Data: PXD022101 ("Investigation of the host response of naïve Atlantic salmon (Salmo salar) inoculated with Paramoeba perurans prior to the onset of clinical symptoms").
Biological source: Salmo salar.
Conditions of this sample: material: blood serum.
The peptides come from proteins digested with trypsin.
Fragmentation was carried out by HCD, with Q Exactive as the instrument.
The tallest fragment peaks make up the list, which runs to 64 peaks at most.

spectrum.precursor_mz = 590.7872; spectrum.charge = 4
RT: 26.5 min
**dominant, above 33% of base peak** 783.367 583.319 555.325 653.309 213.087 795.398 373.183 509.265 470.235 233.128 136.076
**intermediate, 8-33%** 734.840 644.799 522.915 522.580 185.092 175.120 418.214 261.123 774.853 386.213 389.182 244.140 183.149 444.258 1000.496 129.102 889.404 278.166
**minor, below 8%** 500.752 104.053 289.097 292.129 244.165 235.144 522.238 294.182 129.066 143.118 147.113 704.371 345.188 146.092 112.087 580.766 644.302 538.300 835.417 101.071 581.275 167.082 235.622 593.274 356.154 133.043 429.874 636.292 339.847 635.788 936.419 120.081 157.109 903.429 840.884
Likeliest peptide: RSEPIPDPYQC(cam)PSGFSRPNR
Confidence: 0.99
Alternative assignments: n/a
PTMs: carbamidomethylation on C11; Monoisotopic mass: 2359.1128 Da; Bond coverage: 11 of 19; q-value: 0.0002; Taxon: Salmo salar; Measured neutral mass: 2359.120 Da
Assignments: 101.071 is Q immonium, 112.087 is R-NH3 immonium, 120.081 is F immonium, 133.043 is C(cam) immonium, 136.076 is Y immonium, 157.109 is y1-H2O, 167.082 is internal-PS-H2O, 175.120 is y1, 185.092 is internal-PS, 213.087 is internal-PD, 233.128 is internal-PY-CO, 235.622 is b4^2+, 244.140 is b2, 261.123 is internal-PY, 289.097 is internal-QC(cam), 292.129 is internal-YQ, 339.847 is y9^3+, 345.188 is a3, 356.154 is b3-NH3, 373.183 is b3, 386.213 is y3, 389.182 is internal-PYQ, 470.235 is b4, 500.752 is y9-NH3^2+, 509.265 is y9^2+, 522.580 is y13^3+, 522.915 is y13^3+ 13C, 555.325 is a5, 580.766 is y10-NH3^2+, 583.319 is b5, 593.274 is y15^3+, 644.302 is y11-H2O^2+, 644.799 is y11-NH3^2+, 653.309 is y11^2+, 734.840 is y12^2+, 774.853 is y13-NH3^2+, 783.367 is y13^2+, 795.398 is b7, 840.884 is y14^2+, 889.404 is y15^2+, 1000.496 is y9-NH3